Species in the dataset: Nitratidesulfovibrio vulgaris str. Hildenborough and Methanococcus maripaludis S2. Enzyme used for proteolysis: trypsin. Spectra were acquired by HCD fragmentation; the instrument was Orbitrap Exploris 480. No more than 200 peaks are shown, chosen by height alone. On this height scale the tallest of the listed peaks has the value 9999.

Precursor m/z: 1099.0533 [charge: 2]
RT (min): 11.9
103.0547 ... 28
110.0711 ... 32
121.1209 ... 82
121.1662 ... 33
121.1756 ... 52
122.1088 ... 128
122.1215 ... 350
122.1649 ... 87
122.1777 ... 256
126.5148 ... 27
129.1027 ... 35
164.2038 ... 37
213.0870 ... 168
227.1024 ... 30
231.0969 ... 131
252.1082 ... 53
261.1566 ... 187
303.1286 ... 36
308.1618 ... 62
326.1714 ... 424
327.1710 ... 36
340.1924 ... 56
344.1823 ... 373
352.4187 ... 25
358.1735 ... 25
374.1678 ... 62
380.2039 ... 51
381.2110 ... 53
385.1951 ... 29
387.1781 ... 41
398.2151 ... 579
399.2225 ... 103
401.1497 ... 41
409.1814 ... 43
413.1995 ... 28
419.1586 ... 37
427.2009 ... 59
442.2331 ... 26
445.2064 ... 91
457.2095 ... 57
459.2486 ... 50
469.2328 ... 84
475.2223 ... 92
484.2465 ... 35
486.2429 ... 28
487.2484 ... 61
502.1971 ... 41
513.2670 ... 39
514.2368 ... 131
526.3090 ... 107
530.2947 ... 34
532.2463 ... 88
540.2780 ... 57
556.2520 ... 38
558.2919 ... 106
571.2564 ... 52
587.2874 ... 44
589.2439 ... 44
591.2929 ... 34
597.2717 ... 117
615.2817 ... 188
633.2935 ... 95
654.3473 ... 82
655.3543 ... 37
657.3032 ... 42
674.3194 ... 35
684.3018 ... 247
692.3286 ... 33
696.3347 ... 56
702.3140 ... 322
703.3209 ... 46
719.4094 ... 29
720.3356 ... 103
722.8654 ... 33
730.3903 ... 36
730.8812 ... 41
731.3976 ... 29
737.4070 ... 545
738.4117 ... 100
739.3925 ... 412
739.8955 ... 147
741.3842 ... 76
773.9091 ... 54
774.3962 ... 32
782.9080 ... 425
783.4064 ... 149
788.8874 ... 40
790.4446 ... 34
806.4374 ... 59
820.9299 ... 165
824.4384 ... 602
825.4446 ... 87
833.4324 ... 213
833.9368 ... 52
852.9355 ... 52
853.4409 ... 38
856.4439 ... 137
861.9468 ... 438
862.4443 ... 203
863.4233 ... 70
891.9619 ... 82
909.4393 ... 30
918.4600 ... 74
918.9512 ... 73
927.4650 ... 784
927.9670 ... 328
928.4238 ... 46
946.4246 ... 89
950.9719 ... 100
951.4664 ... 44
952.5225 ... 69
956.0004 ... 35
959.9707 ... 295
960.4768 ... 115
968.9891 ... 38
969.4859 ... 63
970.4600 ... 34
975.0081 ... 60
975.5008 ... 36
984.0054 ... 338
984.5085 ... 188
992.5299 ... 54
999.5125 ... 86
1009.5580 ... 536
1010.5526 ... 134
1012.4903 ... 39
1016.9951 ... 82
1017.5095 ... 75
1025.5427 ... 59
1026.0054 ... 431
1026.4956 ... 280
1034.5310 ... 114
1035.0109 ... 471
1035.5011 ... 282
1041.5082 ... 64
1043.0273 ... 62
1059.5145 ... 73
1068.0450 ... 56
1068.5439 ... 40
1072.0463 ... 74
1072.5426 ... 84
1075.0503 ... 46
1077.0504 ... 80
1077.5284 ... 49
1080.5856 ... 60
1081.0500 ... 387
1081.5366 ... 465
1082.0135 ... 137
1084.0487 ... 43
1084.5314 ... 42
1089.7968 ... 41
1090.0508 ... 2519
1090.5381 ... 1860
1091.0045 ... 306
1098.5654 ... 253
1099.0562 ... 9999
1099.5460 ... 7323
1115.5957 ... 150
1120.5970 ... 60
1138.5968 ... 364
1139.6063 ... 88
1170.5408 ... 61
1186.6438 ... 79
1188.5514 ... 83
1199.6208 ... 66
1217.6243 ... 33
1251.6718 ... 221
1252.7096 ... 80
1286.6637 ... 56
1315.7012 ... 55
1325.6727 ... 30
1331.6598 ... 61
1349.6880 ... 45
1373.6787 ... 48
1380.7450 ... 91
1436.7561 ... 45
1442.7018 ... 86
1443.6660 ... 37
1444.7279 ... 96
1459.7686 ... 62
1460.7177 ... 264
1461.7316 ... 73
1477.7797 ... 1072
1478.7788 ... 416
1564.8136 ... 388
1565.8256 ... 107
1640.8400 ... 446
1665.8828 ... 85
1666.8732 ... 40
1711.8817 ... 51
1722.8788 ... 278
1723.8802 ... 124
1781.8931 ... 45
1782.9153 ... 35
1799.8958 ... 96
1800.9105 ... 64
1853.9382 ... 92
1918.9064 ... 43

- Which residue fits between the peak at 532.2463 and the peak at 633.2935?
  The observed gap, 101.0472, agrees with the residue mass of threonine (T), 101.0477.

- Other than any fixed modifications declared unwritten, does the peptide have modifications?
  Modifications to report: none.

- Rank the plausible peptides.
  ETIMGTSPEIEGKSPNKHNK [99%]

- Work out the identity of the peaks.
  261.1566  y2 +NK
398.2151  y3 +H
526.3090  y4 +K
737.4070  y6 +PN
824.4384  y7 +S
952.5225  y8 +K
1009.5580  y9 +G
1138.5968  y10 +E
1251.6718  y11 +I
1380.7450  y12 +E
1477.7797  y13 +P
739.3925  y13^2+
1564.8136  y14 +S
782.9080  y14^2+
1665.8828  y15 +T
833.4324  y15^2+
1722.8788  y16 +G
861.9468  y16^2+
1853.9382  y17 +M
927.4650  y17^2+
984.0054  y18^2+ +I
1034.5310  y19^2+ +T
231.0969  b2 +ET
344.1823  b3 +I
475.2223  b4 +M
532.2463  b5 +G
633.2935  b6 +T
720.3356  b7 +S
946.4246  b9 +PE
1059.5145  b10 +I
1188.5514  b11 +E
1373.6787  b13 +GK
1460.7177  b14 +S
1799.8958  b17 +PNK
968.9891  b18^2+ +H
1026.0054  b19^2+ +N
129.1027  y1-18
380.2039  y3-18
806.4374  y7-18
992.5299  y9-17
1120.5970  y10-18
1459.7686  y13-18
730.3903  y13-18^2+
730.8812  y13-17^2+
773.9091  y14-18^2+
774.3962  y14-17^2+
852.9355  y16-18^2+
918.4600  y17-18^2+
975.0081  y18-18^2+
213.0870  b2-18
326.1714  b3-18
457.2095  b4-18
514.2368  b5-18
615.2817  b6-18
702.3140  b7-18
928.4238  b9-18
1041.5082  b10-18
1170.5408  b11-18
1442.7018  b14-18
1443.6660  b14-17
1781.8931  b17-18
959.9707  b18-18^2+
1016.9951  b19-18^2+
692.3286  a7
1090.0508  precursor-18^2+
1090.5381  precursor-17^2+
1099.0562  precursor^2+
227.1024  internal PE
252.1082  internal HN
469.2328  internal PEIE
654.3473  internal PEIEGK
110.0711  H immonium
399.2225  y3 isotope
655.3543  internal PEIEGK isotope
703.3209  b7-18 isotope
738.4117  y6 isotope
739.8955  y13^2+ isotope
783.4064  y14^2+ isotope
825.4446  y7 isotope
833.9368  y15^2+ isotope
853.4409  y16-18^2+ isotope
862.4443  y16^2+ isotope
927.9670  y17^2+ isotope
960.4768  b18-18^2+ isotope
969.4859  b18^2+ isotope
984.5085  y18^2+ isotope
1010.5526  y9 isotope
1139.6063  y10 isotope
1461.7316  b14 isotope
1478.7788  y13 isotope
1565.8256  y14 isotope
1666.8732  y15 isotope
1723.8802  y16 isotope
1800.9105  b17 isotope

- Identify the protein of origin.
  Elongation factor 2 (fusA, Q6LXI2, Methanococcus maripaludis), residues 471 to 490.

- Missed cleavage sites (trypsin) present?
  2, on the C-terminal side of K13 and K17.

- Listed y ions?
  y2, y3, y4, y6, y7, y8, y9, y10, y11, y12, y13, y14, y15, y16, y17, y18 and y19.